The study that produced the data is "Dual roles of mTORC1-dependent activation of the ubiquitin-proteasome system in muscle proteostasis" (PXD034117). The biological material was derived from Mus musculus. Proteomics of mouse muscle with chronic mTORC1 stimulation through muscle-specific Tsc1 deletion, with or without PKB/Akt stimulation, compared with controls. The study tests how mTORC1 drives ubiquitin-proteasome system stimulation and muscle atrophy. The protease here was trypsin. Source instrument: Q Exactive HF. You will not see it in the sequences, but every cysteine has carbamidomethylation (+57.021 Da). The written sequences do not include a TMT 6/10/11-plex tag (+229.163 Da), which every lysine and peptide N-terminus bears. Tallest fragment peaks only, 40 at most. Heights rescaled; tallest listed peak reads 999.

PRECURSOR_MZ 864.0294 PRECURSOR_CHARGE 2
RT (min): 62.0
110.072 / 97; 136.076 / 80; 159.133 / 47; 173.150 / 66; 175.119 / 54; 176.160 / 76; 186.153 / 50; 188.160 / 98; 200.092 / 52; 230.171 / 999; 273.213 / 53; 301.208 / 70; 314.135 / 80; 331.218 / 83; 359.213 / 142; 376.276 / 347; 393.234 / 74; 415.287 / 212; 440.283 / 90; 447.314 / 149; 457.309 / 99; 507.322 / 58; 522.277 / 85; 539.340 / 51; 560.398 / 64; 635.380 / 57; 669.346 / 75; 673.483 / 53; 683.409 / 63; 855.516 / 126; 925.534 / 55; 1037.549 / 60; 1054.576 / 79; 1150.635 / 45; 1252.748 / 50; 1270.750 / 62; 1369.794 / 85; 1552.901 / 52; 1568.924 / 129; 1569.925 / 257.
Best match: ARPELEELLAK, 0.99
PTMs: only the fixed ones | Elemental formula: C72[13C]8H137N17[15N]2O22 | Precursor mass error: +2.8 ppm | Bond coverage: 8 of 10 | Protein match: Large ribosomal subunit protein mL48 (Mrpl48, Q8JZS9) | Protein positions: 199-209 | Protein's organism: Mus musculus | Neutral mass: 1726.044 Da | Residues the ladder does not order: P3-E4, L5-E6
Fragment assignments:
230.171  tag ion
376.276  y1
447.314  y2
855.516  precursor-NH3(2+)
457.309  b2
440.283  b2-NH3
1054.576  b7
301.208  b1
560.398  y3
683.409  b4
1270.750  y9
1037.549  b7-NH3
925.534  b6
273.213  a1
673.483  y4
1252.748  y9-H2O
1150.635  b8-NH3